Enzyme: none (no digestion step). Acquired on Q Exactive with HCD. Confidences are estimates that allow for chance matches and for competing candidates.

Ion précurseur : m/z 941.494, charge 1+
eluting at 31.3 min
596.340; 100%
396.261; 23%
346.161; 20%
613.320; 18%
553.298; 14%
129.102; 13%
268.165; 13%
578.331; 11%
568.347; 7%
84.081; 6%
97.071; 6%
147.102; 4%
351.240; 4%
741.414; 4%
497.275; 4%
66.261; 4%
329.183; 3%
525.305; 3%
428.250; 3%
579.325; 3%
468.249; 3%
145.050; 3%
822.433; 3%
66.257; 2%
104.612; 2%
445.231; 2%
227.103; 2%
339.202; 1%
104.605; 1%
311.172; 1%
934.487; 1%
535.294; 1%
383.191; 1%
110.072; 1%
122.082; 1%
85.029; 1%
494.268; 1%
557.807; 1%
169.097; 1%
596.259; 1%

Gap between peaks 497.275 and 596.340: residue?
Observed 99.065, residue mass 99.068, matched to valine (V).

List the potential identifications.
AEKPAVPET (near certain, 99%)

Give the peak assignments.
84.081	Imm-K-NH3
169.097	internal PA
227.103	internal PE
268.165	internal PAV
329.183	b3
346.161	y3
396.261	internal KPAV
445.231	y4
497.275	b5
568.347	a6
578.331	b6-H2O
596.340	b6
613.320	y6
741.414	y7
822.433	b8

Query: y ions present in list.
y3, y4, y6 and y7.

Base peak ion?
Ion: b6. m/z: 596.340. Corresponds to the first 6 residues (AEKPAV), charge 1+.

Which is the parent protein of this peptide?
DNA methyltransferase 1-associated protein 1 (DMAP1, Q9NPF5), residues 299 to 307.